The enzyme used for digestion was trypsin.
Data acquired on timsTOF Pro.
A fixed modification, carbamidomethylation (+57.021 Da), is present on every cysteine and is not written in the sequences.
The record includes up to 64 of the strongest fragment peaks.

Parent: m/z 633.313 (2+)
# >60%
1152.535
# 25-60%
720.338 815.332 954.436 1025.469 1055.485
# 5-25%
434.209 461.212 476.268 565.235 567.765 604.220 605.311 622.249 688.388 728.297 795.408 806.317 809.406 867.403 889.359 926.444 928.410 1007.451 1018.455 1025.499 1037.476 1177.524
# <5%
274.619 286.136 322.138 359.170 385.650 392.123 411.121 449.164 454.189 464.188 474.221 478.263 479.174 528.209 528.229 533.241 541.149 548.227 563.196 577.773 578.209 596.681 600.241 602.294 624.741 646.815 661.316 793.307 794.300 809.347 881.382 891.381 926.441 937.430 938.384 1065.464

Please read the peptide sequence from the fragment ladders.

The precursor at m/z 633.313 with charge 2+ has a neutral mass of 1264.611 Da.

The y series goes from the C-terminus, and its starting value is water plus a proton (19.018):
y? 476.268: +457.250 = a gap, not read here
y? 605.311: +129.043 = E
y? 720.338: +115.027 = D
y? 867.403: +147.065 = F
y? 954.436: +87.033 = S
y? 1055.485: +101.049 = T
y? 1152.535: +97.050 = P
From the final y ion to the whole peptide (MH+): 113.08 = L/I

That gives LPTSFDE(457.250 Da); these steps do not settle the rest. Read L as L or I.

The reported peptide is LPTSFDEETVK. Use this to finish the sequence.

The gap of 457.250 is ETVK, calculated 457.254.
Peptide mass: 1264.619 Da (calculated).

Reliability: 0.99
Matched peaks:
| m/z | ion |
|---|---|
| 286.136 | internal PTS |
| 434.209 | y7++ |
| 476.268 | y4 |
| 479.174 | internal SFDE |
| 567.765 | y10-H2O++ |
| 605.311 | y5 |
| 661.316 | b6 |
| 720.338 | y6 |
| 867.403 | y7 |
| 954.436 | y8 |
| 1037.476 | y9-H2O |
| 1055.485 | y9 |
| 1152.535 | y10 |